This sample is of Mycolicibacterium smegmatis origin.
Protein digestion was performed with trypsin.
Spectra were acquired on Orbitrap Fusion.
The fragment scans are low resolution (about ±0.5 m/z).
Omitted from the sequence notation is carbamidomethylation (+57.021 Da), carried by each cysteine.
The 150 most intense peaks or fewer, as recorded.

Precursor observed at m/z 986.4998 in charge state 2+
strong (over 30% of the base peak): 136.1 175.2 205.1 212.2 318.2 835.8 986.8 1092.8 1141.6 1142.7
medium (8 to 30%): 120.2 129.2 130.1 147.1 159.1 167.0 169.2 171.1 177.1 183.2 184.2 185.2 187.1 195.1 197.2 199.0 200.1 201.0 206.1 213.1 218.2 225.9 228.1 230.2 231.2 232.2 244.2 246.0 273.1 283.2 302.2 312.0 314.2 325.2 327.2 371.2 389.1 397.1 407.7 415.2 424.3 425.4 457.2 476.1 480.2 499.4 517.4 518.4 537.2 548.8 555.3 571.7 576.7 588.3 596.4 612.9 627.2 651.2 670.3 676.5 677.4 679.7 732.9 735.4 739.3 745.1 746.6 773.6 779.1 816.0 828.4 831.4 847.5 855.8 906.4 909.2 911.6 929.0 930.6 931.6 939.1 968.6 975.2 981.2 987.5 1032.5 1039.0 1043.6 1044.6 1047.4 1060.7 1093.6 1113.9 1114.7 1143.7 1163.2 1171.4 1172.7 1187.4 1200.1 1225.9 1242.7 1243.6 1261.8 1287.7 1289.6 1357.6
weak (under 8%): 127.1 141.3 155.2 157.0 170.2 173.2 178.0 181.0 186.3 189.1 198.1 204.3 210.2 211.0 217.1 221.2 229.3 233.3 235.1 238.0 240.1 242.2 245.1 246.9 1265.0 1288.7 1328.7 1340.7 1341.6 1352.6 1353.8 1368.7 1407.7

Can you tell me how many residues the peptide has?
Residues: 18.

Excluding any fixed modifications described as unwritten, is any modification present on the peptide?
No modifications to list.

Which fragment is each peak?
120.2  immonium F
157.0  y1-18
175.2  y1
177.1  a2
187.1  b2-18
205.1  b2
318.2  b3
425.4  y3
739.3  y6
831.4  b8
1044.6  y9
1141.6  y10
1242.7  y11
1243.6  y11 isotope
1340.7  y12-17
1357.6  y12

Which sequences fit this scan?
1. GFLVPTDTPGFTANEIHR, 0.98

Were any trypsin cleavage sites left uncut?
None present.

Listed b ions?
b2, b3 and b8.

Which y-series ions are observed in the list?
y1, y3, y6, y9, y10, y11 and y12.